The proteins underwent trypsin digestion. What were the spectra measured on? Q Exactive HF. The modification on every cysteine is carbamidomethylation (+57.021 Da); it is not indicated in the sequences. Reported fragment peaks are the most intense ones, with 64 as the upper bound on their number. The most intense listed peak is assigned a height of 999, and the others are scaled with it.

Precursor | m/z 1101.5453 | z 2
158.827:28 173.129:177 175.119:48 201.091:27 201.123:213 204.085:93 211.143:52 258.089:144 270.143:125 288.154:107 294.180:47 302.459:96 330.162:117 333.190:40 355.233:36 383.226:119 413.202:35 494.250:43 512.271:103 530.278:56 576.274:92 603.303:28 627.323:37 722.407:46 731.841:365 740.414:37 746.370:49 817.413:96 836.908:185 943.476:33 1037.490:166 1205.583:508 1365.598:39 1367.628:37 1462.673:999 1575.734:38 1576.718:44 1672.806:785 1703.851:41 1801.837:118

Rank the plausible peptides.
TVSIEPLPCPAGYAAVNESAR - 0.99

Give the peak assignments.
175.119 (y1), 333.190 (y3), 576.274 (y5), 746.370 (y7), 817.413 (y8), 1037.490 (y10), 1205.583 (y12), 603.303 (y12²⁺), 1365.598 (y13), 1462.673 (y14), 731.841 (y14²⁺), 1575.734 (y15), 1672.806 (y16), 836.908 (y16²⁺), 1801.837 (y17), 201.123 (b2), 288.154 (b3), 530.278 (b5), 627.323 (b6), 740.414 (b7), 270.143 (b3-H2O), 383.226 (b4-H2O), 512.271 (b5-H2O), 722.407 (b7-H2O), 173.129 (a2), 211.143 (int(PL)), 258.089 (int(PC)), 330.162 (int(SIE))

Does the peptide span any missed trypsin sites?
Zero.

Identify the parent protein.
Uncharacterized protein (A0A7M7LJE6), residues 1534 to 1554.